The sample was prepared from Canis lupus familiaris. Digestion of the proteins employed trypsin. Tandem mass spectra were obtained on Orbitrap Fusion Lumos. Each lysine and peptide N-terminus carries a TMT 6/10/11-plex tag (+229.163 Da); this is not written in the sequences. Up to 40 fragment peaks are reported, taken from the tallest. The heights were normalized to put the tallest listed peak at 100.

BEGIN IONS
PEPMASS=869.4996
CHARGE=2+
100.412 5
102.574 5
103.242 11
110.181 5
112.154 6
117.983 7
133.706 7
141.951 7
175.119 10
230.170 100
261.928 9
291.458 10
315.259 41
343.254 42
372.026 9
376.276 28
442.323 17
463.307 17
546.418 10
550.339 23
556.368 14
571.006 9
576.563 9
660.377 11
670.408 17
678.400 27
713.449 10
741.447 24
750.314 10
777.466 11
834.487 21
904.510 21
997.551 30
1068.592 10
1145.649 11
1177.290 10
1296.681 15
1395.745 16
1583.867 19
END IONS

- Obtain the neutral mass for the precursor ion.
  1736.985 Da, i.e. (m/z − 1.00728) × 2.

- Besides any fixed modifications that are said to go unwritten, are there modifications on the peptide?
  No, there is none to report.

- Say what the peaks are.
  {"cleaved tag": 230.170, "a1": 315.259, "b1": 343.254, "y1": 376.276, "b2": 442.323, "y2": 463.307, "y3": 550.339, "b3": 556.368, "b4": 670.408, "y4": 678.400, "a5": 713.449, "b5": 741.447, "y5": 777.466, "y6": 834.487, "b6": 904.510, "y7": 997.551, "y8": 1068.592, "y10": 1296.681, "y11": 1395.745}

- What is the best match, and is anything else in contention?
  - IVNNAYGVQSSK - firm